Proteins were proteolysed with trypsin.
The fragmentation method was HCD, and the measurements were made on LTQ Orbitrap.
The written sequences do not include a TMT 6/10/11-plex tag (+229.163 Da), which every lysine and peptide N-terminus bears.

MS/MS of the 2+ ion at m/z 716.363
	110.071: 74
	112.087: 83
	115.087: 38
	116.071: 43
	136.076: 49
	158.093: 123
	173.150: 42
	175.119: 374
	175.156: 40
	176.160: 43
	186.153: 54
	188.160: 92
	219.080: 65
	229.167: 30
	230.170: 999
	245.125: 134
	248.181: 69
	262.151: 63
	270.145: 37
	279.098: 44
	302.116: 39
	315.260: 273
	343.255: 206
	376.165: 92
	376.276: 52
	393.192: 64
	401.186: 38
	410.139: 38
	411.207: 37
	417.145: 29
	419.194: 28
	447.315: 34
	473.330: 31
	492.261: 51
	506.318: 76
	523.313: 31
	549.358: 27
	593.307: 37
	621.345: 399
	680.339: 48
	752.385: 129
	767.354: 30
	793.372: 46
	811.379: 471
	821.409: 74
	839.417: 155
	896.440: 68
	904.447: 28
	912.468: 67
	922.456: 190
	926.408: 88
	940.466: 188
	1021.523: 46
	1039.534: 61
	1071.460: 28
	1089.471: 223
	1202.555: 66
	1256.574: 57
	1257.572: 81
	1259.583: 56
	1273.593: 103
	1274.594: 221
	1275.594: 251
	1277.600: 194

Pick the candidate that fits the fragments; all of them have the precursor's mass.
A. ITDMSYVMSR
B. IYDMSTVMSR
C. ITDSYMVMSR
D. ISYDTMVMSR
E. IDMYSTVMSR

The answer is B, IYDMSTVMSR.

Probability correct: 0.99
Identified fragments: {"tag ion": 230.170, "y7": 811.379, "b3": 621.345, "y1": 175.119, "a1": 315.260, "y9": 1089.471, "b1": 343.255, "b6-H2O": 922.456, "b6": 940.466, "b5": 839.417, "y2-NH3": 245.125, "b4": 752.385, "y1-NH3": 158.093, "y3-NH3": 376.165, "y8": 926.408, "Imm-R-NH3": 112.087, "b2": 506.318, "b5-H2O": 821.409, "a6": 912.468, "MS internal": 219.080, "y3": 393.192, "y2": 262.151, "b7": 1039.534, "y4": 492.261, "Imm-Y": 136.076, "y6": 680.339, "b7-H2O": 1021.523, "y7-H2O": 793.372, "YD internal": 279.098, "YDM internal": 410.139, "y5": 593.307, "MSTV internal": 419.194, "y9-H2O": 1071.460}